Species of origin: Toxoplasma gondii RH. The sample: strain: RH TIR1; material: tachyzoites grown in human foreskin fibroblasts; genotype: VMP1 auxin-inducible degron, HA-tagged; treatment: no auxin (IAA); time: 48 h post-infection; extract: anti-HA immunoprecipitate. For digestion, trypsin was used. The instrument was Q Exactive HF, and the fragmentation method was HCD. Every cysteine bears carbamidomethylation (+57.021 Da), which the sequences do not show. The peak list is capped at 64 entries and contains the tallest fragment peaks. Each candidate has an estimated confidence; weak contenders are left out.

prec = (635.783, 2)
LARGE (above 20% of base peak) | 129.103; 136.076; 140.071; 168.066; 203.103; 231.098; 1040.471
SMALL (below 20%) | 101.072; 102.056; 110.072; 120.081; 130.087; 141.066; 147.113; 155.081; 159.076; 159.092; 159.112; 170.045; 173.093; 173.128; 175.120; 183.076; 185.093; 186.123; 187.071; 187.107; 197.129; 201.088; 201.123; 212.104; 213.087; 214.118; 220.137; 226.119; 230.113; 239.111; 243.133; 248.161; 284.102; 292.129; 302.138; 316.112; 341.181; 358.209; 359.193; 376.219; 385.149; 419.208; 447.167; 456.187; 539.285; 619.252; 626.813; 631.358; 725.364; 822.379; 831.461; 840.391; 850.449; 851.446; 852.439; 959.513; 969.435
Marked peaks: y1 at 147.113 | y2 at 248.161 | y3 at 376.219 | y4 at 539.285 | y5 at 725.364 | y6 at 840.391 | y7 at 969.435 | y8 at 1040.471 | b2 at 231.098 | b3 at 302.138 | y1-18 at 129.103 | y1-17 at 130.087 | y3-18 at 358.209 | y3-17 at 359.193 | y6-18 at 822.379 | b2-18 at 213.087 | a2 at 203.103 | internal EA-28 at 173.093 | internal EA-18 at 183.076 | internal EA at 201.088 | internal QT-18 at 212.104 | internal QT at 230.113 | internal YQ at 292.129 | internal AES[Formyl] at 316.112 | immonium Q at 101.072 | immonium E at 102.056 | immonium Y at 136.076 | immonium W at 159.092
Peptide call: TEAES[Formyl]WYQTK 0.90
Matched intensity: 64%
Cleavages seen: 8 of 9
From protein: Keratin, type II cytoskeletal 5 (KRT5, P13647)
Residues: 355-364
Species: Homo sapiens